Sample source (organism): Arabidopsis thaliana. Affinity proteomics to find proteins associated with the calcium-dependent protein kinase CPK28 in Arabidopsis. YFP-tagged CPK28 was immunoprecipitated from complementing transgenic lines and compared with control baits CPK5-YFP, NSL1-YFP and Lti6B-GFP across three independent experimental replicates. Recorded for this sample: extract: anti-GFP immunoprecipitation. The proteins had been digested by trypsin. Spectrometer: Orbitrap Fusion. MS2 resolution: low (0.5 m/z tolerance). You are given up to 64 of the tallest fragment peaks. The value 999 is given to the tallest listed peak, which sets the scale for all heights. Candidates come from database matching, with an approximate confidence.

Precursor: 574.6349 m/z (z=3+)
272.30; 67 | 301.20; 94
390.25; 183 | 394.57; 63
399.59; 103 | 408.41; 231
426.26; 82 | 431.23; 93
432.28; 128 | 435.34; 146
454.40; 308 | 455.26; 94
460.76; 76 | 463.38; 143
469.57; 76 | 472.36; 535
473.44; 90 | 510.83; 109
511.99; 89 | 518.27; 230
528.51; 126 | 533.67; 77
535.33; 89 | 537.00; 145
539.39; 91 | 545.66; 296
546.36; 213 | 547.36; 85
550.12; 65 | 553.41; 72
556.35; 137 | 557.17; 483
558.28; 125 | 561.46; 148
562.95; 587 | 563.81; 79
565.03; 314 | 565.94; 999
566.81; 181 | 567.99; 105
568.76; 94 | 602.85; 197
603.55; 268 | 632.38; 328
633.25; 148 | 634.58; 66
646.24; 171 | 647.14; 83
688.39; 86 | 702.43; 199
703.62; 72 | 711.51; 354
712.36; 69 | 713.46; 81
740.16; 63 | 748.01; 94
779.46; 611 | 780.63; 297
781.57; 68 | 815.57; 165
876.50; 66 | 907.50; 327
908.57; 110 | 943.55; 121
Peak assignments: 301.20 y3, 390.25 y7 2+, 408.41 b8 2+, 431.23 b4, 432.28 y4, 454.40 y8 2+, 463.38 b9-H2O 2+, 472.36 b9 2+, 510.83 y9 2+, 518.27 b5, 537.00 b10-H2O 2+, 602.85 y11 2+, 632.38 y6, 633.25 y6 M+1, 646.24 y12 2+ or b12 2+, 702.43 b7, 703.62 b7 M+1, 711.51 b13 2+, 740.16 b14 2+, 779.46 y7, 780.63 y7 M+1, 815.57 b8, 907.50 y8, 908.57 y8 M+1, 943.55 b9
Candidate peptides:
- SKQSSPSLQFSLMGPK, confident, 99%
Modifications: none; Formula: C75H124N20O24S; Calculated mass: 1720.8818 Da; Precursor mass error: +0.6 ppm; Matched intensity: 47%; Cleavages seen: 9 of 15; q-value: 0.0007; Order taken from the database: S1-S4, P6-S7, S11-L12, P15-K16